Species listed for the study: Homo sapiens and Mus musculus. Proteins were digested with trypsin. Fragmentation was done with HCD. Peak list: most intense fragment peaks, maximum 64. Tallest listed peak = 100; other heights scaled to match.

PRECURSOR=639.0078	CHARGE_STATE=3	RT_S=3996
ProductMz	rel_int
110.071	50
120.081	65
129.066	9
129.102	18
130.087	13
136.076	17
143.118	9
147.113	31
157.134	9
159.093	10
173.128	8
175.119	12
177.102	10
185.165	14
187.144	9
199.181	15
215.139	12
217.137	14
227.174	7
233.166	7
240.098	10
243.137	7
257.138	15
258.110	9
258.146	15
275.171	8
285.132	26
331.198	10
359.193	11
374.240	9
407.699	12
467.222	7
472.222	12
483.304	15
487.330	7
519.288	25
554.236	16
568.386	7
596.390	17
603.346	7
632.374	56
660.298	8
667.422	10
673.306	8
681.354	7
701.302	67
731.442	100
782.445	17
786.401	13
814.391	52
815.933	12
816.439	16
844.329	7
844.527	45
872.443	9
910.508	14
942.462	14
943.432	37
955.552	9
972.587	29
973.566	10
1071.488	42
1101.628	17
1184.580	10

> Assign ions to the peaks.
| m/z | ion |
|---|---|
| 147.113 | y1 |
| 519.288 | y4 |
| 632.374 | y5 |
| 731.442 | y6 |
| 844.527 | y7 |
| 972.587 | y8 |
| 1101.628 | y9 |
| 285.132 | b2 |
| 554.236 | b5 |
| 701.302 | b6 |
| 814.391 | b7 |
| 407.699 | b7 2+ |
| 943.432 | b8 |
| 472.222 | b8 2+ |
| 1071.488 | b9 |
| 1184.580 | b10 |
| 129.102 | y1-H2O |
| 130.087 | y1-NH3 |
| 955.552 | y8-NH3 |
| 257.138 | a2 |
| 673.306 | a6 |
| 187.144 | internal LT-CO |
| 215.139 | internal LT |
| 240.098 | internal EQ-H2O |
| 258.110 | internal EQ |
| 110.071 | immonium H |
| 120.081 | immonium F |

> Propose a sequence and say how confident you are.
HFGPDFLEQIVLTRDK - 0.99

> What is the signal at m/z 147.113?
The ion y1 accounts for m/z 147.113: the last residue (K), charge 1+.